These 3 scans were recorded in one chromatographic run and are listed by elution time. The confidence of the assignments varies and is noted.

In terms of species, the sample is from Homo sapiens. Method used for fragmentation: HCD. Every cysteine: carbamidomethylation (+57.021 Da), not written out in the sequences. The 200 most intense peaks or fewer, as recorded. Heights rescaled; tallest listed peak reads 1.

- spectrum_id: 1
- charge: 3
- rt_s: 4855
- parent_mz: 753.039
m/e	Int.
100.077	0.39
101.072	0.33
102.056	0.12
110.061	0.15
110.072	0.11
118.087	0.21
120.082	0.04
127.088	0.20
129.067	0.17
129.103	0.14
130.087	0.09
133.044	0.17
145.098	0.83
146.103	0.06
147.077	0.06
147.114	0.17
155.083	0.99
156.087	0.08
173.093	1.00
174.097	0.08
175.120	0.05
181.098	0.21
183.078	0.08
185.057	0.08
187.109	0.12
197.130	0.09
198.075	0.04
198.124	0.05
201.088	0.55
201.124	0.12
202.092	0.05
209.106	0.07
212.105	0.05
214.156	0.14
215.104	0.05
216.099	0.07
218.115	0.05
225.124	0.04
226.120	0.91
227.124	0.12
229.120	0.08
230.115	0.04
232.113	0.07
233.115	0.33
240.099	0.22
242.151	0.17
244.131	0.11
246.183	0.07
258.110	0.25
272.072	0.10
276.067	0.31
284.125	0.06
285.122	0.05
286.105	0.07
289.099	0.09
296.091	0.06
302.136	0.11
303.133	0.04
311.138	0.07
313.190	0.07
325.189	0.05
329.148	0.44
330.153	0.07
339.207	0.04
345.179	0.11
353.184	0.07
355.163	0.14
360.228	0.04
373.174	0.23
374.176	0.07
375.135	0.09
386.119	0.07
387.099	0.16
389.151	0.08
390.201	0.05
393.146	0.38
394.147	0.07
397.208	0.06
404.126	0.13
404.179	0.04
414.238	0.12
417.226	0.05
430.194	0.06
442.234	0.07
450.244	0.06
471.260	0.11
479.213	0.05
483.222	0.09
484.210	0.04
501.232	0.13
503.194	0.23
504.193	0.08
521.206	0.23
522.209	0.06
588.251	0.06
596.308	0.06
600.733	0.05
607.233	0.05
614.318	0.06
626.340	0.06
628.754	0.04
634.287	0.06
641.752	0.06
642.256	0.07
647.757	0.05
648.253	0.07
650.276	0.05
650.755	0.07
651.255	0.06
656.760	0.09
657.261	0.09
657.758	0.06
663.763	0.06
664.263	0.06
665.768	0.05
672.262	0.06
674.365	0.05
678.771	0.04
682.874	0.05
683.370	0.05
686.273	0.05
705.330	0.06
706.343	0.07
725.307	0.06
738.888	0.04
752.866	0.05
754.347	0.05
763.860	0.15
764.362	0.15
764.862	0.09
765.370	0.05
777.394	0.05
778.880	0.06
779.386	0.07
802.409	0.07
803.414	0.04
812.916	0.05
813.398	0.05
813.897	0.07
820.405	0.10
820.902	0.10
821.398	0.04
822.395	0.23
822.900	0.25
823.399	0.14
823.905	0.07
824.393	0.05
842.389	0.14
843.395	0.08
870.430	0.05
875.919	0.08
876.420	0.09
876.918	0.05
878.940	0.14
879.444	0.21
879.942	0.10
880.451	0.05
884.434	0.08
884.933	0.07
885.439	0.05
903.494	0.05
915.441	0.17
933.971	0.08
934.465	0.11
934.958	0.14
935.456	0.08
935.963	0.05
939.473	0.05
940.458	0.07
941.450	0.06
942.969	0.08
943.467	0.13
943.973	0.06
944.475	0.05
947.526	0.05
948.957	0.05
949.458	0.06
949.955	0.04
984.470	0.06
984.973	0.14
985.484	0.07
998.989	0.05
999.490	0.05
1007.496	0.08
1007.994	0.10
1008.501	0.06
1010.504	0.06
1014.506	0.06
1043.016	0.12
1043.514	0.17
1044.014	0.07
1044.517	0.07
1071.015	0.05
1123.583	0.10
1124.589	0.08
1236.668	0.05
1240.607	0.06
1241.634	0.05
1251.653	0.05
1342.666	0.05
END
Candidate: ATAEQISSQTGNKVHAIQCDV
Confidence in the match: secure, 99%
Formula: C92H153N29O35S
Intensity explained: 65%
Neutral mass: 2256.095 Da
Fragment assignments:
118.087,y1+ +V
233.115,y2+ +D
393.146,y3+ +C
521.206,y4+ +Q
634.287,y5+ +I
705.330,y6+ +A
842.389,y7+ +H
1240.607,y11+
778.880,y14++ +SQT
822.395,y15++ +S
878.940,y16++ +I
942.969,y17++ +Q
1007.496,y18++ +E
1043.016,y19++ +A
173.093,b2+ +AT
244.131,b3+ +A
373.174,b4+ +E
501.232,b5+ +Q
614.318,b6+ +I
100.077,y1-H2O+
215.104,y2-H2O+
375.135,y3-H2O+
503.194,y4-H2O+
813.398,y15-H2O++
813.897,y15-NH3++
870.430,y16-NH3++
933.971,y17-H2O++
934.465,y17-NH3++
998.989,y18-NH3++
155.083,b2-H2O+
226.120,b3-H2O+
355.163,b4-H2O+
483.222,b5-H2O+
484.210,b5-NH3+
596.308,b6-H2O+
145.098,a2+
345.179,a4+
183.078,AE-H2O internal
201.088,AE internal
201.124,IS internal
209.106,HA internal
212.105,QT-H2O internal
214.156,QI-CO internal
216.099,SQ internal
230.115,QT internal
240.099,EQ-H2O internal
242.151,QI internal
258.110,EQ internal
276.067,CD internal
284.125,TAE-H2O internal
285.122,SSQ-H2O internal
289.099,QC internal
302.136,TAE internal
303.133,SSQ internal
311.138,AEQ-H2O internal
313.190,AIQ internal
329.148,AEQ internal
404.126,QCD internal
404.179,SSQT internal
430.194,TAEQ internal
442.234,AEQI internal
101.072,imm. Q
102.056,imm. E
110.072,imm. H
133.044,imm. C(cam)
146.103,a2+ isotope
156.087,b2-H2O+ isotope
174.097,b2+ isotope
202.092,AE internal isotope
227.124,b3-H2O+ isotope
330.153,AEQ internal isotope
374.176,b4+ isotope
394.147,y3+ isotope
504.193,y4-H2O+ isotope
522.209,y4+ isotope
779.386,y14++ isotope
822.900,y15++ isotope
823.399,y15++ 2nd isotope
823.905,y15++ 3rd isotope
843.395,y7+ isotope
879.444,y16++ isotope
879.942,y16++ 2nd isotope
880.451,y16++ 3rd isotope
943.467,y17++ isotope
943.973,y17++ 2nd isotope
944.475,y17++ 3rd isotope
999.490,y18-NH3++ isotope
1007.994,y18++ isotope
1008.501,y18++ 2nd isotope
1043.514,y19++ isotope
1044.014,y19++ 2nd isotope
1044.517,y19++ 3rd isotope

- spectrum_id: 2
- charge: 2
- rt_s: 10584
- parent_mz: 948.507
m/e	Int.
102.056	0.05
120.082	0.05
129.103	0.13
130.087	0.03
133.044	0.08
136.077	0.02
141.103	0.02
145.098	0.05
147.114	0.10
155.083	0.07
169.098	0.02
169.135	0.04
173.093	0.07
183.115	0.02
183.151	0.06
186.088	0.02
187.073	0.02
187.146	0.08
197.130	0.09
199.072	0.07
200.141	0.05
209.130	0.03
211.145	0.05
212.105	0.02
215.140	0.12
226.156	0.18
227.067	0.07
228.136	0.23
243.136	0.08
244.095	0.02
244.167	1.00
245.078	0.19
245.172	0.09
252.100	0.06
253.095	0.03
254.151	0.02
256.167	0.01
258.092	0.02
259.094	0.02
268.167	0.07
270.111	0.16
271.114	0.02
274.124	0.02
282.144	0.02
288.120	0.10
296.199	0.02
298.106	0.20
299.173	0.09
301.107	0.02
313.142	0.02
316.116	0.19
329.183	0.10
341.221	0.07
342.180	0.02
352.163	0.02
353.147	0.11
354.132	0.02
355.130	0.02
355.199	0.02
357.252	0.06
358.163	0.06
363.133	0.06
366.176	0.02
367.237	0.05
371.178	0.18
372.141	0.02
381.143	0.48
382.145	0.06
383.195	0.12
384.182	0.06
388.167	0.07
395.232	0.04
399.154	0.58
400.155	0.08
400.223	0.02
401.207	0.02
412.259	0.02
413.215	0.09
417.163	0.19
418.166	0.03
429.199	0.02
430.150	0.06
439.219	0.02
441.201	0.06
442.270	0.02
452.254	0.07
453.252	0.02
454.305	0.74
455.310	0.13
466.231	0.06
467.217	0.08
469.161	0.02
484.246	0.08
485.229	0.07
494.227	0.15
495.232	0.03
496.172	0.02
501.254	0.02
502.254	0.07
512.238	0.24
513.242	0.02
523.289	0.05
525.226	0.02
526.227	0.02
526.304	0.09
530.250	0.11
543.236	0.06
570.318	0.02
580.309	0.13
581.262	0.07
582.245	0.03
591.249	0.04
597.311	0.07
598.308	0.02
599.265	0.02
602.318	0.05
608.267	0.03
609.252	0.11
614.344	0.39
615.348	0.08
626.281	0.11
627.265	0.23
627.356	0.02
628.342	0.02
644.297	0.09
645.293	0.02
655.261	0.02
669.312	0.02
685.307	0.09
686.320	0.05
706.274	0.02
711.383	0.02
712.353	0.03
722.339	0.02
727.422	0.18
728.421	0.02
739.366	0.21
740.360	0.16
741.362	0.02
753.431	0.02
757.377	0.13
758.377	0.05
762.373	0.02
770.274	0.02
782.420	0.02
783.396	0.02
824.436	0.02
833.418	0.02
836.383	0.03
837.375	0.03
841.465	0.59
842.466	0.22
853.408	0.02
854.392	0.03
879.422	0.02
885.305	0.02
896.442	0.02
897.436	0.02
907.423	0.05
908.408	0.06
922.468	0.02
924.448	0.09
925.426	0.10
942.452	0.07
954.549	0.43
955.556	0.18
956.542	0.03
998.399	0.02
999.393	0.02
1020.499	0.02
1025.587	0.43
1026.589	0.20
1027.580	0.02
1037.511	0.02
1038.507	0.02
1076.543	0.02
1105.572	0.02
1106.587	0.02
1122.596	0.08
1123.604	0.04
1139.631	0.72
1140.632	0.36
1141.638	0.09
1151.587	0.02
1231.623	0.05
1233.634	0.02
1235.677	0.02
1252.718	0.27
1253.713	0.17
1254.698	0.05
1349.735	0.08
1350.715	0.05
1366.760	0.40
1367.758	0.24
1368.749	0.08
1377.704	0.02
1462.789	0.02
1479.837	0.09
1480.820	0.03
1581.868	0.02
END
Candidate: EDATLNLNAINLCPLPK
Confidence in the match: secure, 99%
Formula: C82H138N22O27S
Intensity explained: 70%
Neutral mass: 1894.999 Da
Fragment assignments:
147.114,y1+ +K
244.167,y2+ +P
357.252,y3+ +L
454.305,y4+ +P
727.422,y6+ +LC
841.465,y7+ +N
954.549,y8+ +I
1025.587,y9+ +A
1139.631,y10+ +N
570.318,y10++
1252.718,y11+ +L
1366.760,y12+ +N
1479.837,y13+ +L
245.078,b2+ +ED
316.116,b3+ +A
417.163,b4+ +T
530.250,b5+ +L
644.297,b6+ +N
757.377,b7+ +L
942.452,b9+ +NA
129.103,y1-H2O+
130.087,y1-NH3+
226.156,y2-H2O+
597.311,y5-NH3+
824.436,y7-NH3+
1122.596,y10-NH3+
1349.735,y12-NH3+
227.067,b2-H2O+
298.106,b3-H2O+
399.154,b4-H2O+
512.238,b5-H2O+
626.281,b6-H2O+
627.265,b6-NH3+
739.366,b7-H2O+
853.408,b8-H2O+
854.392,b8-NH3+
924.448,b9-H2O+
925.426,b9-NH3+
1151.587,b11-H2O+
102.056,a1+
288.120,a3+
502.254,a5+
145.098,AT-CO internal
155.083,AT-H2O internal
173.093,AT internal
183.151,PL-CO internal
186.088,NA internal
187.073,DA internal
187.146,TL-CO internal
197.130,TL-H2O internal
200.141,LN-CO internal
211.145,PL internal
215.140,TL internal
228.136,LN internal
258.092,CP internal
274.124,LC internal
299.173,LNA internal
329.183,TLN internal
341.221,LNL internal
342.180,NLN internal
371.178,LCP internal
388.167,NLC internal
400.223,ATLN internal
401.207,DATL internal
412.259,LNAI internal
413.215,NLNA internal
442.270,TLNL internal
501.254,INLC internal
133.044,imm. C(cam)
245.172,y2+ isotope
400.155,b4-H2O+ isotope
418.166,b4+ isotope
455.310,y4+ isotope
513.242,b5-H2O+ isotope
728.421,y6+ isotope
758.377,b7+ isotope
842.466,y7+ isotope
955.556,y8+ isotope
1026.589,y9+ isotope
1123.604,y10-NH3+ isotope
1140.632,y10+ isotope
1141.638,y10+ 2nd isotope
1253.713,y11+ isotope
1367.758,y12+ isotope

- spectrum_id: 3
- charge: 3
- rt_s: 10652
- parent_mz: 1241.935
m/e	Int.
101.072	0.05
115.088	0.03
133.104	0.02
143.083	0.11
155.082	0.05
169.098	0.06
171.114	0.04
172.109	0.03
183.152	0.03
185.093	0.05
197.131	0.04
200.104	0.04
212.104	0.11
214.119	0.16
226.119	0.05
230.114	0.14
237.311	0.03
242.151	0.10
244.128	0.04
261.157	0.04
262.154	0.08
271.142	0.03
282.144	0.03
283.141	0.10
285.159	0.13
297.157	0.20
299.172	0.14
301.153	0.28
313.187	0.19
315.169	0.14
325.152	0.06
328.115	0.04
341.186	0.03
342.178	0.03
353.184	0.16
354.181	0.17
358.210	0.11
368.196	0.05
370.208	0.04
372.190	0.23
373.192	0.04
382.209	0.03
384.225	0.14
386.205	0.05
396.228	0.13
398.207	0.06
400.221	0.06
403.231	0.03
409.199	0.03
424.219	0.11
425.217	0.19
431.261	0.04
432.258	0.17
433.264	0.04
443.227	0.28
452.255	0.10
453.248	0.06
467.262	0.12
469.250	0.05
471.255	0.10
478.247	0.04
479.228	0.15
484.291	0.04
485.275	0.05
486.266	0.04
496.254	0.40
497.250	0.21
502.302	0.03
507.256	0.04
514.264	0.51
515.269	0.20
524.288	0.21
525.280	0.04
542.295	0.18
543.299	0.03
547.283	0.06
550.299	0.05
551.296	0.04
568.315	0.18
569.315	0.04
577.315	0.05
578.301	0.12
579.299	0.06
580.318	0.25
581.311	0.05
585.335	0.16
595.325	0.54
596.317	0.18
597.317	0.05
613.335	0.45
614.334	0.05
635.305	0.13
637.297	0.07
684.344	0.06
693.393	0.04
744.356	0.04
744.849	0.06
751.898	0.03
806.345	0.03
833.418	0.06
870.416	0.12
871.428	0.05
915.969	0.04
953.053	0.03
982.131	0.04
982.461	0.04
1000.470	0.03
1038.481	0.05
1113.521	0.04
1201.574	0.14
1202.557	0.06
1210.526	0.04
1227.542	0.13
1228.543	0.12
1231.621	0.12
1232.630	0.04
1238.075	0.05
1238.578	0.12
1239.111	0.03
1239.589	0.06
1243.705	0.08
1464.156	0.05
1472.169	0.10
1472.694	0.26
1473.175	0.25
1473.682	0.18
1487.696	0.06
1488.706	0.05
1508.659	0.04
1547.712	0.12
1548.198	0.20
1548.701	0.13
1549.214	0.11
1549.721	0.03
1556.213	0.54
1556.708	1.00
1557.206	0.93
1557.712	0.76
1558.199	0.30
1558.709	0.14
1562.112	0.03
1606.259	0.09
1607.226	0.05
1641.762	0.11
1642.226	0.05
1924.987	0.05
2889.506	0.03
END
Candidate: AAATQAVPAPNQQPEVFCN[+0.9840]QIFINNEWHDAVSR
Confidence in the match: uncertain, 45%
Could also be: AAATQAVPAPNQQPEVFCNQ[+0.9840]IFINNEWHDAVSR - outside chance, 35%; AAATQAVPAPN[+0.9840]QQPEVFCNQIFINNEWHDAVSR - outside chance, 5%; AAATQAVPAPNQQ[+0.9840]PEVFCNQIFINNEWHDAVSR - outside chance, 5%
Neutral mass: 3722.783 Da
Fragment assignments (top candidate):
262.154,y2+ +SR
432.258,y4+ +AV
547.283,y5+ +D
684.344,y6+ +H
870.416,y7+ +W
1113.521,y9+ +NE
1227.542,y10+ +N
1487.696,y12+ +FI
744.356,y12++
1238.578,y20++
1472.169,y24++
1556.213,y26++ +PA
143.083,b2+ +AA
214.119,b3+ +A
315.169,b4+ +T
443.227,b5+ +Q
514.264,b6+ +A
613.335,b7+ +V
172.109,y3-H2O++
1210.526,y10-NH3+
1547.712,y26-NH3++
297.157,b4-H2O+
425.217,b5-H2O+
496.254,b6-H2O+
595.325,b7-H2O+
596.317,b7-NH3+
1231.621,b13-NH3+
115.088,a2+
486.266,a6+
585.335,a7+
226.119,AAT-H2O internal
244.128,AAT internal
283.141,APN internal
299.172,QAV internal
301.153,ATQ internal
342.178,INN internal
354.181,QQP internal
372.190,AATQ internal
396.228,QAVP internal
400.221,TQAV internal
502.302,QIFI internal
101.072,imm. Q
373.192,AATQ internal isotope
433.264,y4+ isotope
515.269,b6+ isotope
597.317,b7-NH3+ isotope
614.334,b7+ isotope
1228.543,y10+ isotope
1232.630,b13-NH3+ isotope
1488.706,y12+ isotope
1556.708,y26++ isotope
1557.206,y26++ 2nd isotope
1557.712,y26++ 3rd isotope